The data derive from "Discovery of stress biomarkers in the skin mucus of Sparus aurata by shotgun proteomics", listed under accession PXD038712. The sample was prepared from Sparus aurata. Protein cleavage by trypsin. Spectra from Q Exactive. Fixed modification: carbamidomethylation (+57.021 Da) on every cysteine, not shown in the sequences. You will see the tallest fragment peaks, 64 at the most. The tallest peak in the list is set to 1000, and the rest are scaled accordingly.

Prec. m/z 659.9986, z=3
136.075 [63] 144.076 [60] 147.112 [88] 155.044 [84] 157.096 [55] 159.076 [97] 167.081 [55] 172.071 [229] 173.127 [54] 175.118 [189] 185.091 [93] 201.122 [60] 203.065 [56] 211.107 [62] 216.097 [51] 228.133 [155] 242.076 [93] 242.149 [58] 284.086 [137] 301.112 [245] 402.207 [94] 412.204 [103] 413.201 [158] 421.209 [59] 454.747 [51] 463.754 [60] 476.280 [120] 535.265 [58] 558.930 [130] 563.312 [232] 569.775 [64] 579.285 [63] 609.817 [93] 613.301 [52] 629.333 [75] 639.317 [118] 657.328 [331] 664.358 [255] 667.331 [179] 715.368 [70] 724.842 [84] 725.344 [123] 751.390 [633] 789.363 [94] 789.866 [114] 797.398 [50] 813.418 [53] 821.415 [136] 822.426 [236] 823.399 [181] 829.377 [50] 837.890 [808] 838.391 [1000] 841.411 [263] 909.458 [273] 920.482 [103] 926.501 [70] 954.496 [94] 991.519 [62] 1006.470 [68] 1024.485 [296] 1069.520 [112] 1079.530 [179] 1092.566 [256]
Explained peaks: 175.118 = y1 | 476.280 = y4 | 563.312 = y5 | 664.358 = y6 | 751.390 = y7 | 822.426 = y8 | 909.458 = y9 | 1024.485 = y10 | 159.076 = b2 | 402.207 = b4 | 657.328 = b7 | 841.411 = b9 | 421.209 = b9 2+ | 954.496 = b10 | 1069.520 = b11 | 535.265 = b11 2+ | 1006.470 = y10-H2O | 639.317 = b7-H2O | 823.399 = b9-H2O | 412.204 = b9-H2O 2+ | 569.775 = b12-H2O 2+ | 629.333 = a7 | 813.418 = a9 | 926.501 = a10 | 157.096 = int(PS-CO) | 167.081 = int(PS-H2O) | 173.127 = int(SI-CO) | 185.091 = int(PS) | 201.122 = int(SI) | 203.065 = int(DS) | 413.201 = int(PSID)
Candidates:
  TGSRPGTPSIDSASTSSTLR (99%)
Mods: none
Elemental formula: C79H136N26O33
Calculated monoisotopic mass: 1976.9763 Da
Error: -1.2 ppm
Matched intensity: 48%
Cleavages seen: 12 of 19
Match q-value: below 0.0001
Taxon: Sparus aurata
Observed mass: 1976.974 Da